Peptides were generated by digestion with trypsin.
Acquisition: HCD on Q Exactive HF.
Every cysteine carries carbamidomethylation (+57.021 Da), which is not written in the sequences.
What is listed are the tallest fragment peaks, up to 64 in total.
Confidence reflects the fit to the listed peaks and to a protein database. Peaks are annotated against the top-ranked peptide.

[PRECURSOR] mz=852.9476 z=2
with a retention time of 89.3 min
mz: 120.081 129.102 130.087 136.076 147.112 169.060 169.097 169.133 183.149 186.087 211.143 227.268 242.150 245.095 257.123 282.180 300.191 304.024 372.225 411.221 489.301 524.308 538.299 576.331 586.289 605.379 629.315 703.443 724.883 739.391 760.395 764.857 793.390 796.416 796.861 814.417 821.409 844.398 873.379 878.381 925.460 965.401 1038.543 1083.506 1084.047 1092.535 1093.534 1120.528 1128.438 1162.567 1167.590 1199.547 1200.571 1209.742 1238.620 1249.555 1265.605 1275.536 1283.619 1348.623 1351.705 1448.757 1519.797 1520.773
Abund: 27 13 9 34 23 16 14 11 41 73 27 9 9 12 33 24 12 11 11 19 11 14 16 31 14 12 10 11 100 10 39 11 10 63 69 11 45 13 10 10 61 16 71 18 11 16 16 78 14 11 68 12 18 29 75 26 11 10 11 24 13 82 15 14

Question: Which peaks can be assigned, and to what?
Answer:
147.112  y1 +K
489.301  y4 +TQL
576.331  y5 +S
739.391  y6 +Y
796.416  y7 +G
925.460  y8 +E
1038.543  y9 +L
1167.590  y10 +E
1238.620  y11 +A
1351.705  y12 +L
1448.757  y13 +P
724.883  y13++
1519.797  y14 +A
760.395  y14++
186.087  b2 +GQ
257.123  b3 +A
538.299  b6 +PLA
129.102  y1-H2O
130.087  y1-NH3
169.060  b2-NH3
1199.547  b12-NH3
169.097  int AP
183.149  int PL-CO
211.143  int PL
242.150  int QL
282.180  int APL
411.221  int PLAE
524.308  int PLAEL
136.076  imm(Y)

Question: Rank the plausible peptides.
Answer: GQAPLAELEGYSTQLK (confidence 99%)